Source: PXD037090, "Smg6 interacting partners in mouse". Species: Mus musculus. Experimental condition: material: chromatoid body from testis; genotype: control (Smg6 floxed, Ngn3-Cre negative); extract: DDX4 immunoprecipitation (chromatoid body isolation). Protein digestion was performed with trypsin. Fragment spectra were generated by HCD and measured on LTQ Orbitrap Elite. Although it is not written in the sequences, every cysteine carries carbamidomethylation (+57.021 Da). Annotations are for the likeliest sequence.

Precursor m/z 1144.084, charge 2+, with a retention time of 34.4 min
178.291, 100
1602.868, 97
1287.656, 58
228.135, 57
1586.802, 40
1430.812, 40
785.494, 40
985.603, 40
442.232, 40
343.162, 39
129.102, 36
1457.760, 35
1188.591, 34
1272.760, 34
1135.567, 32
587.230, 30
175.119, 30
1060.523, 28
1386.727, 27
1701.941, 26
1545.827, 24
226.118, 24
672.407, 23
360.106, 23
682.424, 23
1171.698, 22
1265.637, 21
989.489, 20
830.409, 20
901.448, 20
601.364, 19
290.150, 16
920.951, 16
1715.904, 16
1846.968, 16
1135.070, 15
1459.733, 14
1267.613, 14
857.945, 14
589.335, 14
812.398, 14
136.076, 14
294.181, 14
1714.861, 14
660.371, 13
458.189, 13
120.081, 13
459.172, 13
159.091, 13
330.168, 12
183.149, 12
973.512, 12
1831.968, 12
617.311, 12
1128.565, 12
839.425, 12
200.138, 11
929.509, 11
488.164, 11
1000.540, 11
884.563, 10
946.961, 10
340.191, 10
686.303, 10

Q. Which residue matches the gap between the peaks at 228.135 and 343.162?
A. The observed gap, 115.027, agrees with the residue mass of aspartate (D), 115.027.

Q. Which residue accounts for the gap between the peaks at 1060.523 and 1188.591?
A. Between the peaks lies a gap of 128.068, matching glutamine (Q), for which the residue mass is 128.059.

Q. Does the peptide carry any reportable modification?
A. No modification to report.

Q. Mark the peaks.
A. 175.119 (y1); 589.335 (y5); 660.371 (y6); 989.489 (y9); 1060.523 (y10); 1188.591 (y11); 1287.656 (y12); 1386.727 (y13); 1457.760 (y14); 1586.802 (y15); 857.945 (y16++); 228.135 (b2); 343.162 (b3); 442.232 (b4); 830.409 (b7); 901.448 (b8); 812.398 (b7-H2O); 200.138 (a2); 1135.070 (precursor-H2O++); 1135.567 (precursor-NH3++); 458.189 (int(QAEE))

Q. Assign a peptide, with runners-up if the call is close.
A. NLDVMKEAVVQAEEAAAEITR, confident, 99%